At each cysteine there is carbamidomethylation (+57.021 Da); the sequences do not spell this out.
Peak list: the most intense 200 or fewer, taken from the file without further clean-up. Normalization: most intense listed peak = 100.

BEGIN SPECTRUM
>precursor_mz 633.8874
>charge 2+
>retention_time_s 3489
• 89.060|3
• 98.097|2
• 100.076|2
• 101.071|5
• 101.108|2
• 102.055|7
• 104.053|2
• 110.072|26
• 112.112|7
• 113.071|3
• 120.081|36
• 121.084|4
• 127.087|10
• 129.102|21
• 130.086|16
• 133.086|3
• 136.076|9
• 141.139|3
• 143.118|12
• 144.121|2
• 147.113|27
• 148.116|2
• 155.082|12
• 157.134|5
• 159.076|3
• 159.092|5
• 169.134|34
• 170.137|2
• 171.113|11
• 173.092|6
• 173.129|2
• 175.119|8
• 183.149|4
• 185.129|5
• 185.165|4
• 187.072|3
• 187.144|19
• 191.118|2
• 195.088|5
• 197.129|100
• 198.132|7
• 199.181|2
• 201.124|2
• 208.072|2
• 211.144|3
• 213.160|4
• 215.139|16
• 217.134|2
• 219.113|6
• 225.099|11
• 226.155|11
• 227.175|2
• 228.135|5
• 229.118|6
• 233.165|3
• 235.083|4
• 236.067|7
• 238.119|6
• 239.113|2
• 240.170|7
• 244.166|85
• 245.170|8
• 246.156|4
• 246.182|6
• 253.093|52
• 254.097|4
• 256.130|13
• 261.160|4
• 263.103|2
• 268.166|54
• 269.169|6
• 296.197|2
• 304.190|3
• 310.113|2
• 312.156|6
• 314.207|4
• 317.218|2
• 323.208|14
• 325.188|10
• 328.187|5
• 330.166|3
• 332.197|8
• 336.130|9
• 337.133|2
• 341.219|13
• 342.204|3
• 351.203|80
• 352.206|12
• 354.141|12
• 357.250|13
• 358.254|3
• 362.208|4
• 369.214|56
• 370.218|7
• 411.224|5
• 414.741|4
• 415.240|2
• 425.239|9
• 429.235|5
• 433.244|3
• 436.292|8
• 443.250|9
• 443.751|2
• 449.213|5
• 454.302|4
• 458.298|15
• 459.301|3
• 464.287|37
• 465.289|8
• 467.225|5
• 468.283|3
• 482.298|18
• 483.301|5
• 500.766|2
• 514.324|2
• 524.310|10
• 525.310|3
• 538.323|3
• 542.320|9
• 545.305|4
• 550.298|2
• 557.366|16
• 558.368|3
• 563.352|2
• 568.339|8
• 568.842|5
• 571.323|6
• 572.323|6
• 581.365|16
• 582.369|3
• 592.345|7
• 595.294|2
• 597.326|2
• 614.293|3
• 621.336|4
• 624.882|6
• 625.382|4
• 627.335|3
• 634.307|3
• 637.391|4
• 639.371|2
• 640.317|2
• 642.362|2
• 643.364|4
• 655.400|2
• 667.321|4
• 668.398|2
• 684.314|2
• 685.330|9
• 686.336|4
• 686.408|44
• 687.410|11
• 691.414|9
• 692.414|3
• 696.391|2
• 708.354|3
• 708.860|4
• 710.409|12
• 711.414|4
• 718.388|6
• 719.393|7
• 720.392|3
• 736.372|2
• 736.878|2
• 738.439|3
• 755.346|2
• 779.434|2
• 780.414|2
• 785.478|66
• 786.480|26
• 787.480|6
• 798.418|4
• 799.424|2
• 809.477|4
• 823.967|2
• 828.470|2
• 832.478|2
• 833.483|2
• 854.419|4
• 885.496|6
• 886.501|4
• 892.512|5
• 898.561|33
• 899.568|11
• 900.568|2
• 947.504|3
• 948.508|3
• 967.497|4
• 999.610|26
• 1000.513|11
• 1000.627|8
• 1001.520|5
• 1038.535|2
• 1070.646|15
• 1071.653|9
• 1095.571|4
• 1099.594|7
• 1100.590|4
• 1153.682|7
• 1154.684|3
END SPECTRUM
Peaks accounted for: 147.113 -> y1 +K; 244.166 -> y2 +P; 357.250 -> y3 +L; 458.298 -> y4 +T; 557.366 -> y5 +V; 686.408 -> y6 +E; 785.478 -> y7 +V; 898.561 -> y8 +L; 999.610 -> y9 +T; 1070.646 -> y10 +A; 197.129 -> b2 +[Delta:H(2)C(2)]-LG; 268.166 -> b3 +A; 369.214 -> b4 +T; 482.298 -> b5 +L; 581.365 -> b6 +V; 710.409 -> b7 +E; 809.477 -> b8 +V; 129.102 -> y1-H2O; 130.086 -> y1-NH3; 226.155 -> y2-H2O; 668.398 -> y6-H2O; 351.203 -> b4-H2O; 464.287 -> b5-H2O; 563.352 -> b6-H2O; 892.512 -> b9-H2O; 112.112 -> a1; 169.134 -> a2; 240.170 -> a3; 341.219 -> a4; 454.302 -> a5; 624.882 -> parent-H2O²⁺; 155.082 -> int(AT-H2O); 173.092 -> int(AT); 173.129 -> int(VT-CO); 183.149 -> int(LP-CO); 185.165 -> int(LV-CO); 187.144 -> int(TL-CO); 201.124 -> int(VT); 211.144 -> int(LP); 213.160 -> int(LV); 215.139 -> int(TL); 229.118 -> int(VE); 296.197 -> int(TLV-H2O); 312.156 -> int(EVT-H2O); 314.207 -> int(TLV); 328.187 -> int(VEV); 330.166 -> int(EVT); 342.204 -> int(LVE); 429.235 -> int(VEVT); 443.250 -> int(TLVE); 101.108 -> immonium K; 102.055 -> immonium E; 148.116 -> y1 M+1; 170.137 -> a2 M+1; 198.132 -> b2 M+1; 245.170 -> y2 M+1; 269.169 -> b3 M+1; 352.206 -> b4-H2O M+1; 358.254 -> y3 M+1; 370.218 -> b4 M+1; 459.301 -> y4 M+1; 465.289 -> b5-H2O M+1; 483.301 -> b5 M+1; 558.368 -> y5 M+1; 582.369 -> b6 M+1; 625.382 -> parent-H2O²⁺ M+1; 687.410 -> y6 M+1; 711.414 -> b7 M+1; 786.480 -> y7 M+1; 787.480 -> y7 M+2; 899.568 -> y8 M+1; 900.568 -> y8 M+2; 1071.653 -> y10 M+1
Match: [Delta:H(2)C(2)]-LGATLVEVTLPK
How sure: 85%
Modified residues: an acetaldehyde adduct on the N-terminus
Monoisotopic mass: 1265.7595 Da
Cleavages seen: 10 of 11
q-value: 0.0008
From protein: Glutamyl-tRNA(Gln) amidotransferase subunit A (gatA, Q0KFF8)
Position in protein: 304-315
Protein's organism: Cupriavidus necator

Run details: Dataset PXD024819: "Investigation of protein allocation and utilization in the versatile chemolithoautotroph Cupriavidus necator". Source organism: Cupriavidus necator H16. Conditions of this sample: strain: H16 (DSM 428); genome: GCA_000009285.2; material: whole cells; setting: chemostat steady state; medium: minimal medium, ammonium limitation (fructose carbon source); dilution rate: 0.25 per hour. Enzyme: trypsin. Recorded with HCD fragmentation (instrument: Q Exactive HF).